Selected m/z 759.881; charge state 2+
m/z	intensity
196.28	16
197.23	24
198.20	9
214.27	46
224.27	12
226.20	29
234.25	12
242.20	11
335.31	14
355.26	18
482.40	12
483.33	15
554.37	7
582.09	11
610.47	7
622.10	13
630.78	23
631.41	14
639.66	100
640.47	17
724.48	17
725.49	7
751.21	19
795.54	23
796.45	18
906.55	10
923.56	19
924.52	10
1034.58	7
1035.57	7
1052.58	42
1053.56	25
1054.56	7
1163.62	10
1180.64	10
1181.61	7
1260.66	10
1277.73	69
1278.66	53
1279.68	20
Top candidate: QLPQEQANQFTSK - very high
Modified residues: none | Calculated monoisotopic mass: 1517.7474 Da | Cleavages seen: 8 of 12
Identified fragments:
| m/z | ion |
|---|---|
| 214.27 | a2 |
| 224.27 | b2-H2O |
| 234.25 | y2 |
| 242.20 | b2 |
| 335.31 | y3 |
| 482.40 | y4 |
| 582.09 | y10-H2O++ |
| 610.47 | y5 |
| 639.66 | y11++ |
| 724.48 | y6 or b6 |
| 751.21 | p-H2O++ |
| 795.54 | y7 or b7 |
| 906.55 | y8-NH3 |
| 923.56 | y8 |
| 924.52 | y8 isotope |
| 1034.58 | y9-H2O |
| 1052.58 | y9 |
| 1053.56 | y9 isotope |
| 1163.62 | y10-NH3 |
| 1180.64 | y10 |
| 1181.61 | y10 isotope |
| 1260.66 | y11-NH3 |
| 1277.73 | y11 |
| 1278.66 | y11 isotope |

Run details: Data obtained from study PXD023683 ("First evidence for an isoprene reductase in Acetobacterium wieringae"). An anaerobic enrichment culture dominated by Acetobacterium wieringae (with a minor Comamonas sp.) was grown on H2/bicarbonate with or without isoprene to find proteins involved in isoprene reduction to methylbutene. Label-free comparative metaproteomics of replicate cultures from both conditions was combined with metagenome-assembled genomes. Sample conditions: organism: enrichment culture (Acetobacterium wieringae and Comamonas sp.); material: cells; medium: H2/bicarbonate minimal medium; treatment: no isoprene; time: 10 days. Digestion: trypsin. Precursors were fragmented using HCD; instrument: Orbitrap Fusion Lumos. MS2 resolution: low (0.5 m/z tolerance).